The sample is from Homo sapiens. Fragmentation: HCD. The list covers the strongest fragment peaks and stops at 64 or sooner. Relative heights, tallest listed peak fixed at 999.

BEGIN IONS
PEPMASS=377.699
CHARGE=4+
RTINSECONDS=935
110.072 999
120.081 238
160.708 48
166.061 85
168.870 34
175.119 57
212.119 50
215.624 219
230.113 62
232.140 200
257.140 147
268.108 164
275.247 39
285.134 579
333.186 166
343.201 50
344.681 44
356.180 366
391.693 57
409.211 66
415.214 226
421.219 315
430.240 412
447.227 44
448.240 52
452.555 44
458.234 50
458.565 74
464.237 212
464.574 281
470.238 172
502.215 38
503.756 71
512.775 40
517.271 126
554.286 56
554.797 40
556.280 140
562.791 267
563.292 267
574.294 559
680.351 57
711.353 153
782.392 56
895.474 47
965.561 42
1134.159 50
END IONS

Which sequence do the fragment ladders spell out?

The precursor, m/z 377.699 with charge state 4+, has neutral mass 1506.767 Da.

y ladder, starting at 19.018 for water plus a proton, read from the C-terminus:
y1 175.119: +156.101 = R
y2 232.140: +57.021 = G
y3 333.186: +101.046 = T
y4 430.240: +97.054 = P
y5 517.271: +87.031 = S
y6 574.294: +57.023 = G
y7 711.353: +137.059 = H
y8 782.392: +71.039 = A
y9 895.474: +113.082 = L/I
Taking the last y ion from MH+ leaves 612.30 = an unresolved gap

Putting the steps together: <gap 612.30>LAHGSPTGR. This is not a full sequence. I and L are not distinguished.

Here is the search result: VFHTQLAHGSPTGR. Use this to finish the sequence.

- VFHTQ: calculated 612.302, observed 612.30
Total: 1506.769 Da calculated, 1506.767 Da from the precursor.

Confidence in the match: near certain, 99%
Fragment annotation: immonium H = 110.072, immonium F = 120.081, y1 = 175.119, y4^2+ = 215.624, int TQ = 230.113, y2 = 232.140, int FH-CO = 257.140, int FH = 285.134, y3 = 333.186, y7^2+ = 356.180, y8^2+ = 391.693, y12^3+ = 421.219, y4 = 430.240, y9^2+ = 448.240, y13^3+ = 470.238, y10-NH3^2+ = 503.756, y5 = 517.271, y11-NH3^2+ = 554.286, y6-H2O = 556.280, y11^2+ = 562.791, y11^2+ 13C = 563.292, y6 = 574.294, y7 = 711.353, y8 = 782.392, y9 = 895.474